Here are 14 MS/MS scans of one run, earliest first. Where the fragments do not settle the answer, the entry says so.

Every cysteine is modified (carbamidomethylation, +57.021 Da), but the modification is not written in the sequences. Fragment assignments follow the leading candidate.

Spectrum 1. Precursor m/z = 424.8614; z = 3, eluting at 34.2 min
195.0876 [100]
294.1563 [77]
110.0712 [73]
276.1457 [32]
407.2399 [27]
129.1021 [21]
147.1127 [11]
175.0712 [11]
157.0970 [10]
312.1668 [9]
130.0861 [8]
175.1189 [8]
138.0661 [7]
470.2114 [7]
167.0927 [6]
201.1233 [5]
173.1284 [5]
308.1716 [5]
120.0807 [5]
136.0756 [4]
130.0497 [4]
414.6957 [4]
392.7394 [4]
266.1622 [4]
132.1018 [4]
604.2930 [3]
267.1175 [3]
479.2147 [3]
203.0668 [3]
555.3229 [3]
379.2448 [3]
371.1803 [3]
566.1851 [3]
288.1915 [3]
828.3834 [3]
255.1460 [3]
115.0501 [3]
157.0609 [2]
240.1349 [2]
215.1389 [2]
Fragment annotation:
y1	147.1127
y5	604.2930
y6²⁺	371.1803
y7	828.3834
y7²⁺	414.6957
y8²⁺	479.2147
b2	203.0668
y1-H2O	129.1021
y1-NH3	130.0861
y8-H2O²⁺	470.2114
a2	175.0712
immonium H	110.0712
Match: DSLESHDDVQK (0.95)

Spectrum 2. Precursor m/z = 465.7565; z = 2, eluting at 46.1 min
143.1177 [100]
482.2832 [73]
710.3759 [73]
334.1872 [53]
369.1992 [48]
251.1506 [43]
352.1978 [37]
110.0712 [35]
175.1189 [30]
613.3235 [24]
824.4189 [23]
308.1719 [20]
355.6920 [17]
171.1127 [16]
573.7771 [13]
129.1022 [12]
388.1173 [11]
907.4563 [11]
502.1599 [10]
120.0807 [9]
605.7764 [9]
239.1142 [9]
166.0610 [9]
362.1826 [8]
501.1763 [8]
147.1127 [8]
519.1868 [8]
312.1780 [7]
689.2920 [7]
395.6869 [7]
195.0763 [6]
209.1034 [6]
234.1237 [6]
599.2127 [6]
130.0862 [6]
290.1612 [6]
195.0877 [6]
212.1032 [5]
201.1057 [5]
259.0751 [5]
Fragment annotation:
y1	147.1127
y5²⁺	312.1780
b2	209.1034
b3	308.1719
y1-H2O	129.1022
y1-NH3	130.0862
b3-H2O	290.1612
immonium H	110.0712
immonium F	120.0807
Match: HAVLDTFK (0.25)

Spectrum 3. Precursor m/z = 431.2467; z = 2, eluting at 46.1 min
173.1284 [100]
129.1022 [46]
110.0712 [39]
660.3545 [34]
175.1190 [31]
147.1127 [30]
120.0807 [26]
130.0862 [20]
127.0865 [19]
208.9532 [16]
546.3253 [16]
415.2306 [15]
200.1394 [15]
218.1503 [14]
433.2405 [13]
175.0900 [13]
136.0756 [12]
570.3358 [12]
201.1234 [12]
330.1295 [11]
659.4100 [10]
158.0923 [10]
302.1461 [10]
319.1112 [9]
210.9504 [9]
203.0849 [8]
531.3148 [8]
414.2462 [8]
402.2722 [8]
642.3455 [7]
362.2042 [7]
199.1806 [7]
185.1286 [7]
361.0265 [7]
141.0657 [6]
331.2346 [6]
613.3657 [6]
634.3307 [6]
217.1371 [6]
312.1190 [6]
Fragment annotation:
y1	147.1127
y4	362.2042
y5	433.2405
y6	546.3253
y7	659.4100
b2	203.0849
y1-H2O	129.1022
y1-NH3	130.0862
y5-H2O	415.2306
a2	175.0900
Match: AMIIAAGSK (0.99)

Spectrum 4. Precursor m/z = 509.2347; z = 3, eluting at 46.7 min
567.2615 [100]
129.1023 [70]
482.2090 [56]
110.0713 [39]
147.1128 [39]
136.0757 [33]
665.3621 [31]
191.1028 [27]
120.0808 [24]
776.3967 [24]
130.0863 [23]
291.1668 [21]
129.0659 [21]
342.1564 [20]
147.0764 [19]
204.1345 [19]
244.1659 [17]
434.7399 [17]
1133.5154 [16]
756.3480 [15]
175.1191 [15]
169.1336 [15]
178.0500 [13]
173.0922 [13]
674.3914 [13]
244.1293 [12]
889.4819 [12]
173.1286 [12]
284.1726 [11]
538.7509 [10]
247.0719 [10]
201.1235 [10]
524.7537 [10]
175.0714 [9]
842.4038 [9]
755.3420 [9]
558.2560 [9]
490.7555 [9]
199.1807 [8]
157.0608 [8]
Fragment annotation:
y2	191.1028
b2	201.1235
b8²⁺	482.2090
b9²⁺	538.7509
b10	1133.5154
b10²⁺	567.2615
y2-H2O	173.0922
y3-H2O	244.1293
b10-H2O²⁺	558.2560
a2	173.1286
immonium H	110.0713
Match: ISVHCHNDLGMATA (0.90)

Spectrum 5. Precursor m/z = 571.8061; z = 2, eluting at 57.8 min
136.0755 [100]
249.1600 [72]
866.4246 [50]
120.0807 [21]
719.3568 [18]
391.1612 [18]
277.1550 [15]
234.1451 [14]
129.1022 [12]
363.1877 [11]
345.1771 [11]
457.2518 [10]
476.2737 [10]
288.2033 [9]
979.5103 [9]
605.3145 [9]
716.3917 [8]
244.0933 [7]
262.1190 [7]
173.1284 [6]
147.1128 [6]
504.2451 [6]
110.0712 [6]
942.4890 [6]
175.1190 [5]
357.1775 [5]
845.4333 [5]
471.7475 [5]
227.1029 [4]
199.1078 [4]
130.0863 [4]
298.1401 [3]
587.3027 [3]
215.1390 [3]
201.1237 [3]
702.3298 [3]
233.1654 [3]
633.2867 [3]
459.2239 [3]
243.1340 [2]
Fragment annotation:
y1	175.1190
y2	288.2033
y6	716.3917
y7	845.4333
y8	942.4890
y8²⁺	471.7475
b2	201.1237
a2	173.1284
Match: SIPEAIEDIR (0.80)

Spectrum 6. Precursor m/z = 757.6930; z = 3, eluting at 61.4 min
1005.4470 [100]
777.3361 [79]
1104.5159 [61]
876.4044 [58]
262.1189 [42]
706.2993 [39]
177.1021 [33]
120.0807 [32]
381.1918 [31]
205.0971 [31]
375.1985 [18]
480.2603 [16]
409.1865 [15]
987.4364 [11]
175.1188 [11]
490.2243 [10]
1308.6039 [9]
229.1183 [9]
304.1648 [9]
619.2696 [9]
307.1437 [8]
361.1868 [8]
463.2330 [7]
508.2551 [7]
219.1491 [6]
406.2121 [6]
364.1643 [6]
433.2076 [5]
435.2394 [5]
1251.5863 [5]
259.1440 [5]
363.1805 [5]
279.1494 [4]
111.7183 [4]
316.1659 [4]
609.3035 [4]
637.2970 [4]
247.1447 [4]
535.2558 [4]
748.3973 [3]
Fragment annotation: no assignments
Match: no confident match

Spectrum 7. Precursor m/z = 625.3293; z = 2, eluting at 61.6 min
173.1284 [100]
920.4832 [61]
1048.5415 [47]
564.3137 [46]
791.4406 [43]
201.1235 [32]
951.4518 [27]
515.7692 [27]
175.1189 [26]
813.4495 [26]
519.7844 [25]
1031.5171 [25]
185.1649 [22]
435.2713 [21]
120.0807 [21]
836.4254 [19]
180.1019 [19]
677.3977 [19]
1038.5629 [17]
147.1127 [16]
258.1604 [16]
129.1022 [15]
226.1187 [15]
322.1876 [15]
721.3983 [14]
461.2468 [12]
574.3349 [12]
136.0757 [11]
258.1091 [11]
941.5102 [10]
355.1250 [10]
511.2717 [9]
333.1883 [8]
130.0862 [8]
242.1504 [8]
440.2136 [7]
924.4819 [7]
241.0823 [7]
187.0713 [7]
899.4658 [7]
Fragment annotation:
y1	175.1189
y2	322.1876
y3	435.2713
y4	564.3137
y5	677.3977
y6	791.4406
y7	920.4832
y8	1048.5415
b2	201.1235
y8-NH3	1031.5171
y8-H2O²⁺	515.7692
b4-H2O	440.2136
a2	173.1284
int LQ	242.1504
int QE	258.1091
immonium F	120.0807
Match: SLQENIELFR isolated at M+1 (0.90)

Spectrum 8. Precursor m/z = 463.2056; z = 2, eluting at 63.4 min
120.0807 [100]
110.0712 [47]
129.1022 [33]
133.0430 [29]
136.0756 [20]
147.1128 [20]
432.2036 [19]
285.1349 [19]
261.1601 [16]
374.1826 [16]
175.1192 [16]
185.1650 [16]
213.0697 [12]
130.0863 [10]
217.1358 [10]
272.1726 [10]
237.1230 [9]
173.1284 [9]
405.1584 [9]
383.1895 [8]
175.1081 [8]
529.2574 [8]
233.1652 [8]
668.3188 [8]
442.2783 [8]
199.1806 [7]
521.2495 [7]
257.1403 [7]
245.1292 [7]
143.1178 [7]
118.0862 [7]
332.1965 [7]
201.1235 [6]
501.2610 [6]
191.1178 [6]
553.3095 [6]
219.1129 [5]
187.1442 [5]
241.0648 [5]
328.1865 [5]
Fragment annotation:
y2	237.1230
y3	374.1826
y4	521.2495
y5	668.3188
y6²⁺	383.1895
b3	405.1584
y2-H2O	219.1129
a1	133.0430
int PF	245.1292
int FH-CO	257.1403
int FH	285.1349
int FFH	432.2036
int PFFH	529.2574
immonium H	110.0712
immonium F	120.0807
Match: CPFFHFA (0.90)

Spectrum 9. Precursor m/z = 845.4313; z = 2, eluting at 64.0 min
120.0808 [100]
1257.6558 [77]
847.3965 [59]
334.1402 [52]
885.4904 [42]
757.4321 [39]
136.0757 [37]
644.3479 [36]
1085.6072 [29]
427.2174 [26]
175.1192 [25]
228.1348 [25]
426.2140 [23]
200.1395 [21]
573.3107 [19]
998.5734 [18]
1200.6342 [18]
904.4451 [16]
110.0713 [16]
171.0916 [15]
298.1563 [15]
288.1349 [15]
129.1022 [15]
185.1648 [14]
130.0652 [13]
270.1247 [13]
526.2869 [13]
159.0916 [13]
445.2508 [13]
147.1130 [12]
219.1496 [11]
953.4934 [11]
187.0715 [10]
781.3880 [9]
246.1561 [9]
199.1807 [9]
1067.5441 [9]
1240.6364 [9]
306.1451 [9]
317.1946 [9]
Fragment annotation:
y1	175.1192
y2	246.1561
y3	317.1946
y4	445.2508
y5	573.3107
y6	644.3479
y7	757.4321
y8	885.4904
y9	998.5734
y10	1085.6072
y11	1200.6342
y12	1257.6558
b2	187.0715
b3	334.1402
y12-NH3	1240.6364
a3	306.1451
immonium F	120.0808
Match: ADFVGDSLQLAQQAAR (0.99)

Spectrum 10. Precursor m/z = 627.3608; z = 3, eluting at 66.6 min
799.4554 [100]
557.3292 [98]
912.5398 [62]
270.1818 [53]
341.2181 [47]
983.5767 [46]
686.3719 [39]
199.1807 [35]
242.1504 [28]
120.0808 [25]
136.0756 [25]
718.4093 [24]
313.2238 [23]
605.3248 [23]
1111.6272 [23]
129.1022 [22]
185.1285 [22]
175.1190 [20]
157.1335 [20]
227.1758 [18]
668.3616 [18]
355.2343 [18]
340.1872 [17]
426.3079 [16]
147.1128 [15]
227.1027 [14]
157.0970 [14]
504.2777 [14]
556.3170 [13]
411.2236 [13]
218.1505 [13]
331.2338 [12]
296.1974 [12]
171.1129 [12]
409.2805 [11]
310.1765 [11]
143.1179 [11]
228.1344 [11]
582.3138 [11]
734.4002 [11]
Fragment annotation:
y1	175.1190
y9	1111.6272
y9²⁺	556.3170
y13²⁺	734.4002
b2	227.1758
b3-H2O	296.1974
a2	199.1807
immonium Y	136.0756
Match: ILSVGGIEPHYLIVVDR (0.70)

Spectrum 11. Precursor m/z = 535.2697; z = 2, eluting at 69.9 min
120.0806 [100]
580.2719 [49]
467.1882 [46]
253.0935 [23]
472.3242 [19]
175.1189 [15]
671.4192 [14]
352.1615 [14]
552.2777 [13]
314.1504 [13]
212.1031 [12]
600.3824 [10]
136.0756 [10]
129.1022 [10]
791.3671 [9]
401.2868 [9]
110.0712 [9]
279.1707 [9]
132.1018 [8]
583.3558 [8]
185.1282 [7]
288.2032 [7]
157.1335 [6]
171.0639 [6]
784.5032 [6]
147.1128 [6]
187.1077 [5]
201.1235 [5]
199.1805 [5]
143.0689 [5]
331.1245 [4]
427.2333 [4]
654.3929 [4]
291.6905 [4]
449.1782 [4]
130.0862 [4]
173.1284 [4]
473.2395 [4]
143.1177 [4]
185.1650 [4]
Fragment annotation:
y1	132.1018
y2	279.1707
b2	253.0935
b3	352.1615
b4	467.1882
b5	580.2719
b7	791.3671
y4-NH3	473.2395
b4-H2O	449.1782
a5	552.2777
int PN	212.1031
immonium H	110.0712
immonium F	120.0806
Match: DHVDIPNFL (0.99)

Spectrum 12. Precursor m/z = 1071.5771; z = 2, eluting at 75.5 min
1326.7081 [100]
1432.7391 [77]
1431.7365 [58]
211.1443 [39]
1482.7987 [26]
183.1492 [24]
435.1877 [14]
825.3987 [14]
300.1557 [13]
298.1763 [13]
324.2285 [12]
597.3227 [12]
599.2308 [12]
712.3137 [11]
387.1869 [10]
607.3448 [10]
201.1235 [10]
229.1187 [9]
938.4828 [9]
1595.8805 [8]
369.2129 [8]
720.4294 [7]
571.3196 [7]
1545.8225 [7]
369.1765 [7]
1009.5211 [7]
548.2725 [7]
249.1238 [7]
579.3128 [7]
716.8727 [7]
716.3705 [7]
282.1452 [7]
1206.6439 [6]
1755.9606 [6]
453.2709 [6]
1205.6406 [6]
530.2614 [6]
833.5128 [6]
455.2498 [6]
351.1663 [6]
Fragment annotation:
y5	607.3448
y6	720.4294
y7	833.5128
y11	1205.6406
y13	1431.7365
y13²⁺	716.3705
b2	229.1187
b3	300.1557
b4	387.1869
b6	597.3227
b3-H2O	282.1452
b4-H2O	369.1765
b6-H2O	579.3128
a2	201.1235
int SPI	298.1763
int PII	324.2285
int ASPI	369.2129
int IIPE	453.2709
int PEGEAD	599.2308
y13²⁺ M+1	716.8727
y11 M+1	1206.6439
y13 M+1	1432.7391
Match: EVASPIIPEGEADIILAFEK isolated at M+1 (0.90)

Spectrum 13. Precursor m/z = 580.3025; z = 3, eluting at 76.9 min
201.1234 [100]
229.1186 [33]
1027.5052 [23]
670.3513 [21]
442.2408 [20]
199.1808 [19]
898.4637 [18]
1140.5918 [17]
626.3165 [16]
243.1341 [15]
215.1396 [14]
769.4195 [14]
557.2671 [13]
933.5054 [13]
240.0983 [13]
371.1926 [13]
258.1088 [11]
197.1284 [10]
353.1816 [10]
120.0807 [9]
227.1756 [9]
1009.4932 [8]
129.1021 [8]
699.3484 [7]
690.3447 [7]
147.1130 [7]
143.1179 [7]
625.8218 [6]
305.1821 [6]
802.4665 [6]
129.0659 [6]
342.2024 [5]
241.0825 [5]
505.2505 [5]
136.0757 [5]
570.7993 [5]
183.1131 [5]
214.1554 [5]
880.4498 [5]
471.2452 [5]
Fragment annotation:
y1	147.1130
y3	305.1821
y4	442.2408
y5	557.2671
y6	670.3513
y7	769.4195
y8	898.4637
y9	1027.5052
y10	1140.5918
y10²⁺	570.7993
y12²⁺	699.3484
b2	229.1186
b3	342.2024
b4	471.2452
y1-H2O	129.1021
y8-H2O	880.4498
y9-H2O	1009.4932
y9-H2O²⁺	505.2505
y11-H2O²⁺	625.8218
y11-NH3²⁺	626.3165
y12-H2O²⁺	690.3447
a2	201.1234
int LI-CO	199.1808
int IE-CO	215.1396
int LI	227.1756
int EQ-H2O	240.0983
int IE	243.1341
int EQ	258.1088
int IEQ-H2O	353.1816
int IEQ	371.1926
Match: DLIEQLEEVLDHGTK (0.99)

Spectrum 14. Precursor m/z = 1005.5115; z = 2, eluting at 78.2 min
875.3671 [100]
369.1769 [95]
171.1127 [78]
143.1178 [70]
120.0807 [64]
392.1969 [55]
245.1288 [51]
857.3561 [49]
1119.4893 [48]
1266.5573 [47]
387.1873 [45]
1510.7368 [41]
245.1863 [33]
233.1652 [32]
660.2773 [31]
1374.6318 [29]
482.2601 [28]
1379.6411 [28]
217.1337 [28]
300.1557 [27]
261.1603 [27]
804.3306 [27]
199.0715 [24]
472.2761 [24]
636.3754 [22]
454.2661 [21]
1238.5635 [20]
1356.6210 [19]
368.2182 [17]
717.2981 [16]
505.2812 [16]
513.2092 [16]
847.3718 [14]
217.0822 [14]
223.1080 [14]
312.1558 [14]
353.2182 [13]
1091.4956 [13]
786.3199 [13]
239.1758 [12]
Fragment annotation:
y2	245.1863
y5	636.3754
y13	1510.7368
b2	171.1127
b3	300.1557
b4	387.1873
b13	1374.6318
b4-H2O	369.1769
b5-H2O	482.2601
b13-H2O	1356.6210
a2	143.1178
int ES-H2O	199.0715
int ES	217.0822
int PF-CO	217.1337
int FL-CO	233.1652
int PF	245.1288
int FL	261.1603
int PFF	392.1969
int PFFL	505.2812
int PYDH	513.2092
int PYDHF	660.2773
int PYDHFG	717.2981
immonium F	120.0807
Match: GLESIPYDHFGSAPFFLI (0.85)

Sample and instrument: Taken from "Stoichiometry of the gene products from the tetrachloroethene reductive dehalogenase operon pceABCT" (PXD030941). The sample was taken from Dehalobacter restrictus. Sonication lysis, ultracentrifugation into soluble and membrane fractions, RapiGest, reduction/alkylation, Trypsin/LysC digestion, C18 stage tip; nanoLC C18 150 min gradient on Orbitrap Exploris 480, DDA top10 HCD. The peptides result from digestion with trypsin. The peptide ions were fragmented by HCD; the mass spectrometer was Orbitrap Exploris 480.